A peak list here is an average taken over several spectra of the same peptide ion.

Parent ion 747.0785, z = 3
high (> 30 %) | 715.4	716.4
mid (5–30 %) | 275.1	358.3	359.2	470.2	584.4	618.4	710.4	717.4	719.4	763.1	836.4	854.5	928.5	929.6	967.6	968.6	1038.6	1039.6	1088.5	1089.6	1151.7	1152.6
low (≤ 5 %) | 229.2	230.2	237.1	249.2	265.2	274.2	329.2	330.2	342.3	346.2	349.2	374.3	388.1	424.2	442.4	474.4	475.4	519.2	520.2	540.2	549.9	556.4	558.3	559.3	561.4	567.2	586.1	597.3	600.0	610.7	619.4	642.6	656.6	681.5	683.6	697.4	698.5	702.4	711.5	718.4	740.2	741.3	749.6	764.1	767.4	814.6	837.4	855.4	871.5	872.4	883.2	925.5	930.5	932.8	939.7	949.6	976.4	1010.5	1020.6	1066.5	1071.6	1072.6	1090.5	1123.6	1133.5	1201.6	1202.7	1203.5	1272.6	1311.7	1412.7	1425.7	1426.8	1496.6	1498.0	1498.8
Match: KEL(+6.02)GYLGSLAIC(+57.02)NVPGSSLVR, 0.99
PTMs: a heavy SILAC label on L3 and carbamidomethylation on C12
Formula: C92[13C]6H165N27O30S
Calculated mass: 2238.2138 Da
Protein match: Glutamine--fructose-6-phosphate aminotransferase [isomerizing] (glmS, P17169)
Protein positions: 364-384
Identified fragments: 715.4 = y7 | 716.4 = y7 13C | 1038.6 = b10 | 928.5 = y9 | 358.3 = y7++ | 1151.7 = b11 | 1039.6 = b10 13C | 618.4 = y6 | 1152.6 = b11 13C | 1088.5 = y10 | 967.6 = b9 | 836.4 = b8-H2O | 854.5 = b8 | 710.4 = b6 | 929.6 = y9 13C | 968.6 = b9 13C | 1201.6 = y11 | 1426.8 = b13 13C | 1425.7 = b13 | 814.6 = y8 | 274.2 = y2 | 855.4 = b8 13C | 561.4 = y5 | 597.3 = b5 | 619.4 = y6 13C | 711.5 = b6 13C | 349.2 = a3 | 767.4 = b7 | 697.4 = y7-H2O | 949.6 = b9-H2O | 1311.7 = b12 | 1202.7 = y11 13C

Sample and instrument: The sample is from Escherichia coli. For these spectra the fragmentation method was HCD. Fragment tolerance: 0.5 m/z.